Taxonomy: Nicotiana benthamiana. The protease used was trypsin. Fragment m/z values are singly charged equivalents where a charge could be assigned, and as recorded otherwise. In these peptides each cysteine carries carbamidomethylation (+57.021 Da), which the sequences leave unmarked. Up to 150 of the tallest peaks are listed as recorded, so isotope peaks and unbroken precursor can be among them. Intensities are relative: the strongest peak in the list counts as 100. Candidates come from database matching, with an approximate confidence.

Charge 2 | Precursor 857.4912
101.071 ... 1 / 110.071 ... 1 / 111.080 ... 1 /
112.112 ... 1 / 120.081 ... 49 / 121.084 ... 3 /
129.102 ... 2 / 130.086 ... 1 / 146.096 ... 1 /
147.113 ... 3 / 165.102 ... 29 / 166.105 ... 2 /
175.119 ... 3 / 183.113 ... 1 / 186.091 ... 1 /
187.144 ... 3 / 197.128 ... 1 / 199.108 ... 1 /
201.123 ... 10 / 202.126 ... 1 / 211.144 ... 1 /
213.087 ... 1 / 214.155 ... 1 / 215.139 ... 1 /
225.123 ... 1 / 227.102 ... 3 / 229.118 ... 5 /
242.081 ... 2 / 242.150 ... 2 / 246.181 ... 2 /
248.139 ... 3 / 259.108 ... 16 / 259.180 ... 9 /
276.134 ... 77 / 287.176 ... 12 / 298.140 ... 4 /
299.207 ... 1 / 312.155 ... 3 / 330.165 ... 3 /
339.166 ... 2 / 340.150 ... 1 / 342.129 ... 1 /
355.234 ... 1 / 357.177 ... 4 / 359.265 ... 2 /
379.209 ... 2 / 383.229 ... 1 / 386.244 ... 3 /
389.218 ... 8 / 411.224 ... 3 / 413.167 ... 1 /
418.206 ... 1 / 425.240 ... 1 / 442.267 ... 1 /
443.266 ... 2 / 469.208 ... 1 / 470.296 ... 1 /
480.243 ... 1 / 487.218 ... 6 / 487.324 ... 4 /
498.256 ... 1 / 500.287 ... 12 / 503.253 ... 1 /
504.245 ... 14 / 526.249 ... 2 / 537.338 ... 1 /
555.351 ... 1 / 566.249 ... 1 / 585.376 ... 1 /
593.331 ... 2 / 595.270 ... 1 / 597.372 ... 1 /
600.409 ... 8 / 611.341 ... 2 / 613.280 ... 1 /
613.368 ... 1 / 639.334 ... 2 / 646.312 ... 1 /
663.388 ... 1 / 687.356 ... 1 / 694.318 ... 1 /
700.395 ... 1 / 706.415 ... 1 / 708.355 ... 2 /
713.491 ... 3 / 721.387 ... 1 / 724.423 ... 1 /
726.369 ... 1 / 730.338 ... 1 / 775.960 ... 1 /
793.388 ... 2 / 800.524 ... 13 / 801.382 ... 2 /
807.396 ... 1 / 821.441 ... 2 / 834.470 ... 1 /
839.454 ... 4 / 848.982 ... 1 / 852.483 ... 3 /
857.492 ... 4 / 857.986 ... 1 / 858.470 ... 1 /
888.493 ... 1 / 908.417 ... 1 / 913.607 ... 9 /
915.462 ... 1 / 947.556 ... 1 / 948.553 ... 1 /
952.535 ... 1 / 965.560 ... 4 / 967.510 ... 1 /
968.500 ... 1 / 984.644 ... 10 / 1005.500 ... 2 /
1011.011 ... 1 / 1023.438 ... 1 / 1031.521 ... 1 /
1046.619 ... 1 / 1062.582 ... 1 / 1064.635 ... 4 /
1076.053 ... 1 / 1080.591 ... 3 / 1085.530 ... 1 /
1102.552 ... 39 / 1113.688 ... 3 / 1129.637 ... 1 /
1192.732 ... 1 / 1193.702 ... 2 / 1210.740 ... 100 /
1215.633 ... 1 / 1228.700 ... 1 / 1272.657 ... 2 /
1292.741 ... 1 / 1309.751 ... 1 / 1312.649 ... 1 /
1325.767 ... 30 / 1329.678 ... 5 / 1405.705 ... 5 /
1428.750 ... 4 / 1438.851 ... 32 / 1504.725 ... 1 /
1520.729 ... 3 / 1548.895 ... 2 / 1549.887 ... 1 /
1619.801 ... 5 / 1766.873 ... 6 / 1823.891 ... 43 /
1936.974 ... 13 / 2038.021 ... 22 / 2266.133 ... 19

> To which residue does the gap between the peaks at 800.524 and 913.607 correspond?
With a residue mass of 113.084, leucine or isoleucine (L/I) matches the gap of 113.083.

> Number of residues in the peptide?
Its length is 15 residues.

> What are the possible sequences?
FQLDPEALSILQLVK
Conf.: very strong, 99%

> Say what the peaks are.
101.07 is imm(Q), 120.08 is imm(F), 121.08 is imm(F) M+1, 129.10 is y1-H2O, 130.09 is y1-NH3, 147.11 is y1, 183.11 is internal LS-H2O, 199.11 is internal PE-CO, 201.12 is internal LS, 202.13 is internal LS M+1, 213.09 is internal DP, 214.16 is internal QL-CO, 227.10 is internal PE, 229.12 is internal LD, 242.15 is internal QL, 246.18 is y2, 248.14 is a2, 259.11 is b2-NH3, 276.13 is b2, 298.14 is internal PEA, 342.13 is internal DPE, 355.23 is internal ILQ, 357.18 is internal QLD, 359.27 is y3, 389.22 is b3, 411.22 is internal PEAL, 413.17 is internal DPEA, 442.27 is internal SILQ, 470.30 is y4-NH3, 487.22 is b4-NH3, 487.32 is y4, 498.26 is internal PEALS, 504.25 is b4, 600.41 is y5, 611.34 is internal PEALSI, 663.39 is y12(2+), 713.49 is y6, 730.34 is b6, 800.52 is y7, 801.38 is b7, 848.98 is parent-NH3(2+), 857.49 is parent(2+), 857.99 is parent(2+) M+1, 913.61 is y8, 984.64 is y9, 1113.69 is y10, 1192.73 is y11-H2O, 1210.74 is y11, 1325.77 is y12, 1438.85 is y13, 1548.90 is y14-H2O, 1549.89 is y14-H2O M+1